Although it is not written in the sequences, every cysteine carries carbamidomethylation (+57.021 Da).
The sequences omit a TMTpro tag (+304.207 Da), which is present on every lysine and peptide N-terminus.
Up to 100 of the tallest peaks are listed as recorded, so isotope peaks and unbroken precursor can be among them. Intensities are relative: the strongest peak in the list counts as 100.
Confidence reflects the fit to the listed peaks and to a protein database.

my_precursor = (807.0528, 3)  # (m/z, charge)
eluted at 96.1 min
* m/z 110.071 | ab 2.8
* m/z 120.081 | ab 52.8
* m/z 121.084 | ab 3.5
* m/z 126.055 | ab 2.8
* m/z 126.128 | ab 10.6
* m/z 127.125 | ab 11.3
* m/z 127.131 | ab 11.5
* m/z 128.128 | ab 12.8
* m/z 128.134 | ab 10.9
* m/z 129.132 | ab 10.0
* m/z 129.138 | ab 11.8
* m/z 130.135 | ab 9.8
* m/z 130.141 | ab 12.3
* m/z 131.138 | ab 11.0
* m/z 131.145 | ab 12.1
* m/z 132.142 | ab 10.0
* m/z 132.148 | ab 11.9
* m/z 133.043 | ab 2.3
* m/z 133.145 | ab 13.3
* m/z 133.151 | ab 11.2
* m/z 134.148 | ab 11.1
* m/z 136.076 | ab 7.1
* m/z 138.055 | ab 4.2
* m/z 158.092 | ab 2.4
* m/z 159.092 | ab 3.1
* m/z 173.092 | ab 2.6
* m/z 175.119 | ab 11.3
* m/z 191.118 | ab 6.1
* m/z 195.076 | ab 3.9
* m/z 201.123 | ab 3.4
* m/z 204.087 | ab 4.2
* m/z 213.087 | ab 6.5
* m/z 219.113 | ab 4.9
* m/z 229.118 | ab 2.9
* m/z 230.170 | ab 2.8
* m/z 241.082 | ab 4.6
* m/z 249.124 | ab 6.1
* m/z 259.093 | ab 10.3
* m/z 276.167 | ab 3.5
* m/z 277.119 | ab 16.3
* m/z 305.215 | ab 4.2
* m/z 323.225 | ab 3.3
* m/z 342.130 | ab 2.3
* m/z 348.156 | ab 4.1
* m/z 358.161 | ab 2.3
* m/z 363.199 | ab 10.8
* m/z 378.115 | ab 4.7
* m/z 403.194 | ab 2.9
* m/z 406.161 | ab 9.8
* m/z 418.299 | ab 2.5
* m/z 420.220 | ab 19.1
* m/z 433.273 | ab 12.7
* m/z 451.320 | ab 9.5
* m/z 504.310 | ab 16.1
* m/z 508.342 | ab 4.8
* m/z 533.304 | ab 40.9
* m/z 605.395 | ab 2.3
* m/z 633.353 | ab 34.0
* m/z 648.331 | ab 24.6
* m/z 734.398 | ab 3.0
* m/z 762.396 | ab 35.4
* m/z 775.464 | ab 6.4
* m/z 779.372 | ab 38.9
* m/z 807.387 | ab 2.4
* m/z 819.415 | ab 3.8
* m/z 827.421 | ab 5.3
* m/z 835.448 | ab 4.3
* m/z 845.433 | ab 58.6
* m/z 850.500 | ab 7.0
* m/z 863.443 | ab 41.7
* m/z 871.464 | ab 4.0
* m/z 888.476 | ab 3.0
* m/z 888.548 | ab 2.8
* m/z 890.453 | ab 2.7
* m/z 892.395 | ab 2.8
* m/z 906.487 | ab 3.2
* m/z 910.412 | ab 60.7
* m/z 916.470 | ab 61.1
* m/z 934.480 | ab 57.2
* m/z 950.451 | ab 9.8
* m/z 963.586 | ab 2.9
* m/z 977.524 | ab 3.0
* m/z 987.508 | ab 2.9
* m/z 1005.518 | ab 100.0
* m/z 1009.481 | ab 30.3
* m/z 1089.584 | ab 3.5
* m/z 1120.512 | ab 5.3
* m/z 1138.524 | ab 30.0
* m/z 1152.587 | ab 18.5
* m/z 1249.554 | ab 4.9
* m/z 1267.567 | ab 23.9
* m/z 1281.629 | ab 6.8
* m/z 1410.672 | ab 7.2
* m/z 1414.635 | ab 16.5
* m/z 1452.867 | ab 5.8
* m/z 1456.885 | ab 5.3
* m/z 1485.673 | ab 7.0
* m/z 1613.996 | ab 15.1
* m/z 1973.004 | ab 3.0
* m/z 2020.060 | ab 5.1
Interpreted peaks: 175.119 (y1 +R), 276.167 (y2 +T), 363.199 (y3 +S), 420.220 (y4 +G), 533.304 (y5 +I), 648.331 (y6 +D), 779.372 (y7 +M), 910.412 (y8 +M), 1009.481 (y9 +V), 1138.524 (y10 +E), 1267.567 (y11 +E), 1414.635 (y12 +F), 1485.673 (y13 +A), 433.273 (b1 +Q), 504.310 (b2 +A), 633.353 (b3 +E), 762.396 (b4 +E), 863.443 (b5 +T), 934.480 (b6 +A), 1005.518 (b7 +A), 1152.587 (b8 +F), 1281.629 (b9 +E), 1410.672 (b10 +E), 158.092 (y1-NH3), 403.194 (y4-NH3), 892.395 (y8-H2O), 1120.512 (y10-H2O), 1249.554 (y11-H2O), 845.433 (b5-H2O), 916.470 (b6-H2O), 987.508 (b7-H2O), 734.398 (a4), 835.448 (a5), 906.487 (a6), 977.524 (a7), 173.092 (int(TA)), 191.118 (int(AF-CO)), 201.123 (int(EV-CO)), 219.113 (int(AF)), 229.118 (int(EV)), 241.082 (int(EE-H2O)), 249.124 (int(FE-CO)), 259.093 (int(EE)), 277.119 (int(FE)), 348.156 (int(AFE)), 358.161 (int(EEV)), 378.115 (int(MMD)), 406.161 (int(FEE)), 120.081 (immonium F), 305.215 (cleaved tag), 126.128 (reporter), 127.125 (reporter), 127.131 (reporter), 128.128 (reporter), 128.134 (reporter), 129.132 (reporter), 129.138 (reporter), 130.135 (reporter), 130.141 (reporter), 131.138 (reporter), 131.145 (reporter), 132.142 (reporter), 132.148 (reporter), 133.145 (reporter), 133.151 (reporter), 134.148 (reporter), 121.084 (immonium F M+1)
Leading candidate: QAEETAAFEEVMMDIGSTR - confident
Modified residues: only the fixed ones
Theoretical neutral mass: 2418.1368 Da
Precursor error: -0.1 ppm
Share of listed intensity explained: 88%
Backbone bonds with an ion: 18 of 18
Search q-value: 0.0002
Neutral mass: 2418.137 Da
Residues whose order the peaks leave open: none

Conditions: The biological source of the sample is Rattus norvegicus. Recorded for this sample: material: hippocampus; time: young adult (8 weeks old at start); tmt mix: ethanol gavage and water gavage rats; fraction: 11. Enzyme used for proteolysis: trypsin. Instrument | Q Exactive HF.